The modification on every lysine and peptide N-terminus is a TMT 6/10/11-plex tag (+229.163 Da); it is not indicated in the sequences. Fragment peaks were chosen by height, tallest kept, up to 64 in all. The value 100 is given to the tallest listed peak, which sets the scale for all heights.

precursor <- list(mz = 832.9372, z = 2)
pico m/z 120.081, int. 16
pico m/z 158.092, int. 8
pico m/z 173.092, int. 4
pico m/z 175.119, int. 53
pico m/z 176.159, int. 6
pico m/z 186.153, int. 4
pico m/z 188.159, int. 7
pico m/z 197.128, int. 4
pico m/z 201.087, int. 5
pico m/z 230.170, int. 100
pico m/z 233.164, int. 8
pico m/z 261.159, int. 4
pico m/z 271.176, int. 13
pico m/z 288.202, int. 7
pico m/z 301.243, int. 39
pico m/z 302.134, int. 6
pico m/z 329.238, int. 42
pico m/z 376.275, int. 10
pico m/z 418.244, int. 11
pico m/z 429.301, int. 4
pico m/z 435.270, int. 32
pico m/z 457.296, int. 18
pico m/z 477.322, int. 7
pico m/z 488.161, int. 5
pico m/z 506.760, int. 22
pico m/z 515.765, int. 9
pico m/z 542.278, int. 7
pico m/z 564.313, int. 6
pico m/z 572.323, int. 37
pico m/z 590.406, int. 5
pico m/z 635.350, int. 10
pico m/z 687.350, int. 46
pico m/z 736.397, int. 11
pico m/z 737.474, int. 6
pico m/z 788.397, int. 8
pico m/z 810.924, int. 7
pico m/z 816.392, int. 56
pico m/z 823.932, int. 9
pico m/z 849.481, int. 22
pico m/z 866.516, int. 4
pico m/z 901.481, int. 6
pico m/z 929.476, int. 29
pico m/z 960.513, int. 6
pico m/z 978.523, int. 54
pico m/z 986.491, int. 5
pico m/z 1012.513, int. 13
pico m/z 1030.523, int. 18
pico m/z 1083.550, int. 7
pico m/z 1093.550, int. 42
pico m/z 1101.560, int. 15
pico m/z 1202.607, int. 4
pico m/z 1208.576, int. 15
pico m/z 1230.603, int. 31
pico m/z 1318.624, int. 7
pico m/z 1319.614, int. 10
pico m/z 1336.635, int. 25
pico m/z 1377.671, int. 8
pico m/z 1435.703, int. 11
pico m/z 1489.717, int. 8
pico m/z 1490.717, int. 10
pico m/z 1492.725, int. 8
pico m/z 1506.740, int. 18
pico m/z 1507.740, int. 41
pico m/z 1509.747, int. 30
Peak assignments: 175.119 y1 | 288.202 y2 | 435.270 y3 | 564.313 y4 | 635.350 y5 | 736.397 y6 | 849.481 y7 | 978.523 y8 | 1093.550 y9 | 1208.576 y10 | 1336.635 y11 | 329.238 b1 | 457.296 b2 | 572.323 b3 | 687.350 b4 | 816.392 b5 | 929.476 b6 | 1030.523 b7 | 1101.560 b8 | 1230.603 b9 | 1377.671 b10 | 158.092 y1-NH3 | 271.176 y2-NH3 | 418.244 y3-NH3 | 960.513 y8-H2O | 1318.624 y11-H2O | 1319.614 y11-NH3 | 1012.513 b7-H2O | 1083.550 b8-H2O | 301.243 a1 | 429.301 a2 | 788.397 a5 | 901.481 a6 | 1202.607 a9 | 823.932 parent-H2O++ | 173.092 int. TA | 201.087 int. AE | 233.164 int. FL-CO | 261.159 int. FL | 302.134 int. TAE | 488.161 int. QDDE | 120.081 Imm-F | 230.170 intact tag
Possible peptides:
#1 VQDDELTAEFLR | confident
Theoretical neutral mass: 1663.8620 Da
Protein's organism: Drosophila melanogaster

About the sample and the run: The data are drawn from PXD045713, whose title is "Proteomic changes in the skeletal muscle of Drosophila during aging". The origin of the sample is Drosophila melanogaster. Conditions of this sample: run type: fraction series; strain: w1118; material: thorax (skeletal muscle), male; mixed conditions: age 1 week and 8 weeks; fraction: 4. The protein sample was treated with trypsin for digestion. The mass spectrometer used was Orbitrap Fusion, with HCD as the fragmentation method.